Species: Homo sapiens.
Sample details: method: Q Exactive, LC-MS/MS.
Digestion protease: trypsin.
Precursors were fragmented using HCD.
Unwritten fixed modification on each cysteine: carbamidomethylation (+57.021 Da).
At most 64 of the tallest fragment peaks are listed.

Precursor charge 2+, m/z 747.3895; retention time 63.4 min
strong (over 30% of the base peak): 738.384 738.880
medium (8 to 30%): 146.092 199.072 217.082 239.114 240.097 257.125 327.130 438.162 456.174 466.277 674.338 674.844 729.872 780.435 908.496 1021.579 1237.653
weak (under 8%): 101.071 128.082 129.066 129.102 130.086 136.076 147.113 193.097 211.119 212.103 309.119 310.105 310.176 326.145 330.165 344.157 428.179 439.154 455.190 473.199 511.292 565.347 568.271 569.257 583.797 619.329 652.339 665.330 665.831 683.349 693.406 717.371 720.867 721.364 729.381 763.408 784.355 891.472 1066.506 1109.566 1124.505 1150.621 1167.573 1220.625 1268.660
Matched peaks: a1 (101.071); y1-H2O (129.102); y1-NH3 (130.086); imm Y (136.076); y1 (147.113); int. SE-H2O (199.072); int. SE (217.082); b2-H2O (239.114); b2-NH3 (240.097); b2 (257.125); y2 (310.176); b3-H2O (326.145); b3-NH3 (327.130); int. SEL (330.165); b3 (344.157); b4-H2O (455.190); b4-NH3 (456.174); y3 (466.277); b4 (473.199); y8^2 (511.292); y4 (565.347); b5-H2O (568.271); b5-NH3 (569.257); b10-H2O^2 (583.797); y10^2 (619.329); b11-H2O^2 (665.330); b11-H2O^2 isotope (665.831); b11^2 (674.338); y11-NH3^2 (674.844); y5 (693.406); p-H2O^2 (738.384); p-NH3^2 (738.880); y6-NH3 (763.408); y6 (780.435); y7-NH3 (891.472); y7 (908.496); y8 (1021.579); y9 (1150.621); b10-NH3 (1167.573); y10-NH3 (1220.625); y10 (1237.653)
Likeliest peptide: QQSELQSQVRYK, 0.99
Modified residues: none | Molecular formula: C63H104N20O22 | Calculated monoisotopic mass: 1492.7634 Da | Precursor mass error: +0.7 ppm | Bonds covered: 10 of 11 | Precursor neutral mass: 1492.764 Da | Residues whose order the peaks leave open: none